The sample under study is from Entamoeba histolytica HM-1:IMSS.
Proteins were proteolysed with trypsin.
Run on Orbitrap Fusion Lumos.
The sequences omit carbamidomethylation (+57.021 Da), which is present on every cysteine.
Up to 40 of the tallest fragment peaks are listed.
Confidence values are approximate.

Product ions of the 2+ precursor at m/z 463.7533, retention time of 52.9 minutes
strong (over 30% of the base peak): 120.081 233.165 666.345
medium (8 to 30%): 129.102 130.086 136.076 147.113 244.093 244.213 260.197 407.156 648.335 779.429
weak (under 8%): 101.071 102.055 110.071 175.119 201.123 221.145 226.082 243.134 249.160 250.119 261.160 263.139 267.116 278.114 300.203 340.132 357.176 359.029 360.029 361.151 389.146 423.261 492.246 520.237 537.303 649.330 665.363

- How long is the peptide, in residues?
  It contains 7 residues.

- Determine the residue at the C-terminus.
  Lysine, written K.

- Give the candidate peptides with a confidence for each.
  FIENYIK (0.99)

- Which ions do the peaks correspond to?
  imm E = 102.055 | imm F = 120.081 | y1-H2O = 129.102 | y1-NH3 = 130.086 | imm Y = 136.076 | y1 = 147.113 | internal-EN-H2O = 226.082 | a2 = 233.165 | internal-IE = 243.134 | internal-EN = 244.093 | internal-NY-CO = 250.119 | y2 = 260.197 | b2 = 261.160 | internal-NY = 278.114 | internal-IEN = 357.176 | internal-ENY-H2O = 389.146 | internal-ENY = 407.156 | y3 = 423.261 | internal-IENY = 520.237 | y4 = 537.303 | y5-H2O = 648.335 | y5 = 666.345 | y6 = 779.429